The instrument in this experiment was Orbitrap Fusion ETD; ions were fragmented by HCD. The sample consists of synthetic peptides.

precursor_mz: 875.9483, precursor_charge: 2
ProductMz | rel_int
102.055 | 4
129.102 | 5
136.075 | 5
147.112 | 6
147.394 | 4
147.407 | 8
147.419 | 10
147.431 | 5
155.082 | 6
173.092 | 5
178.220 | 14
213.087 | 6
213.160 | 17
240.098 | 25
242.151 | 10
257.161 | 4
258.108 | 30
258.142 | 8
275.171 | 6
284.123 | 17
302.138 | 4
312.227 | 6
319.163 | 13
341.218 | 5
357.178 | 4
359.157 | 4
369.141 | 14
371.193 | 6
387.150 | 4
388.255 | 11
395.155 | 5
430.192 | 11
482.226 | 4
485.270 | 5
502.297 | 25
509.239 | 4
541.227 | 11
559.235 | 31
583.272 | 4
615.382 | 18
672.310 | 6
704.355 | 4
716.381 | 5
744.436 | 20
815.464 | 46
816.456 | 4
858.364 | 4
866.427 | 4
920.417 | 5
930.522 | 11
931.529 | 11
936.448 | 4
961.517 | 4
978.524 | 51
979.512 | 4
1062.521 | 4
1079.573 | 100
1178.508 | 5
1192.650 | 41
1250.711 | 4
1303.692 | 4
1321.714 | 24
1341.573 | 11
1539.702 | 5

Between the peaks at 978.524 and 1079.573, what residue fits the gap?
It works out to 101.049, which fits threonine (T) (residue mass 101.048).

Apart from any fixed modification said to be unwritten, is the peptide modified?
None to report.

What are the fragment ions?
147.112,y1 +K
275.171,y2 +Q
388.255,y3 +L
502.297,y4 +N
615.382,y5 +L
815.464,y7 +AE
978.524,y8 +Y
1079.573,y9 +T
1192.650,y10 +I
173.092,b2 +AT
430.192,b4 +EQ
559.235,b5 +E
129.102,y1-H2O
257.161,y2-H2O
258.142,y2-NH3
485.270,y4-NH3
1303.692,y11-H2O
716.381,y12-H2O++
155.082,b2-H2O
284.123,b3-H2O
541.227,b5-H2O
240.098,EQ-H2O internal
242.151,LQ internal
258.108,EQ internal
341.218,LNL internal
357.178,ELN internal
359.157,TEQ internal
369.141,EQE-H2O internal
371.193,QEI internal
387.150,EQE internal
102.055,imm(E)
136.075,imm(Y)
816.456,y7 iso1
979.512,y8 iso1

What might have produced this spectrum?
ATEQEITYAELNLQK
Probability correct: 0.99

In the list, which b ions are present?
b2, b4 and b5.

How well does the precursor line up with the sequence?
Since the calculated m/z is 875.9465, the error works out to +2.0 ppm.